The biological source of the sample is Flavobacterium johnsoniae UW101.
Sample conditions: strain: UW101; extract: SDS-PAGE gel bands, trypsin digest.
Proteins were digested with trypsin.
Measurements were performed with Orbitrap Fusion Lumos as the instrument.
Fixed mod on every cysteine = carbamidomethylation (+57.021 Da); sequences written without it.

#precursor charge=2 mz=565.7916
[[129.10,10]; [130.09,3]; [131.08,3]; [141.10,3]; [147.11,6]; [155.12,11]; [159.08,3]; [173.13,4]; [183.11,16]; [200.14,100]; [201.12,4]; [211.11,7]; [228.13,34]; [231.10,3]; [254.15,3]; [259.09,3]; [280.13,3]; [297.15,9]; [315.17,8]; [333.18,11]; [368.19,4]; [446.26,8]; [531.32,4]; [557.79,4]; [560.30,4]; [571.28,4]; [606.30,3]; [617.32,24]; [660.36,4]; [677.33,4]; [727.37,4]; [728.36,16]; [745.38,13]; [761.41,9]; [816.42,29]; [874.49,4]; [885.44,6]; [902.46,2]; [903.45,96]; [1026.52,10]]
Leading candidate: NLSAQGNLGEK
Confidence: confident
PTMs: none | Elemental formula: C46H79N15O18 | Error: -3.6 ppm | Matched intensity: 86% | From protein: SusC-like TonB-dependent receptor (Fjoh_4814, A5FAF5) | Position in protein: 341-351 | Specificity: one end was not made by the enzyme
Peak assignments:
* 147.11 = y1
* 333.18 = y3
* 446.26 = y4
* 560.30 = y5
* 617.32 = y6
* 745.38 = y7
* 816.42 = y8
* 903.45 = y9
* 228.13 = b2
* 315.17 = b3
* 571.28 = b6
* 129.10 = y1-H2O
* 130.09 = y1-NH3
* 727.37 = y7-H2O
* 728.36 = y7-NH3
* 885.44 = y9-H2O
* 211.11 = b2-NH3
* 297.15 = b3-H2O
* 368.19 = b4-H2O
* 200.14 = a2
* 131.08 = internal SA-CO
* 159.08 = internal SA
* 173.13 = internal LS-CO
* 183.11 = internal LS-H2O
* 201.12 = internal LS